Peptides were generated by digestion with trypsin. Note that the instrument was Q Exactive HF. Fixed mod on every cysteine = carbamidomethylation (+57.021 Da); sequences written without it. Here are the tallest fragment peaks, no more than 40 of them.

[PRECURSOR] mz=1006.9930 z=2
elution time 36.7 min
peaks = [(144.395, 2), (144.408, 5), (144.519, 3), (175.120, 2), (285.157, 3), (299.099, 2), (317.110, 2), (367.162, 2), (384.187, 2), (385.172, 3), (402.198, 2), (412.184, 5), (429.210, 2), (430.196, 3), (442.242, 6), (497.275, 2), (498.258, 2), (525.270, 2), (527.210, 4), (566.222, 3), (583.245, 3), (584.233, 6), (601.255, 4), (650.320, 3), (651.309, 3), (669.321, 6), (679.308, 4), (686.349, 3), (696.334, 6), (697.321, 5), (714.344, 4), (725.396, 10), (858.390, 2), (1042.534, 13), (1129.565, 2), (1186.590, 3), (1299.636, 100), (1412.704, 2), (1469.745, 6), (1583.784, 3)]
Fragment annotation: {"175.120": "y1 +R", "442.242": "y4 +P(+15.99)GP", "725.396": "y7 +P(+15.99)GL", "1042.534": "y10 +P(+15.99)GF", "1129.565": "y11 +S", "1186.590": "y12 +G", "1299.636": "y13 +P(+15.99)", "650.320": "y13^2", "1469.745": "y15 +GI", "1583.784": "y16 +N", "317.110": "b4", "430.196": "b5 +L", "601.255": "b7 +NG", "714.344": "b8 +I", "299.099": "b4-18", "412.184": "b5-18", "527.210": "b6-17", "583.245": "b7-18", "584.233": "b7-17", "696.334": "b8-18", "697.321": "b8-17", "402.198": "a5", "686.349": "a8", "285.157": "int(GLN)"}
Best candidate: GDSGLNGIP(+15.99)GSP(+15.99)GFP(+15.99)GLP(+15.99)GPR, probability 0.70
Neutral mass: 2011.971 Da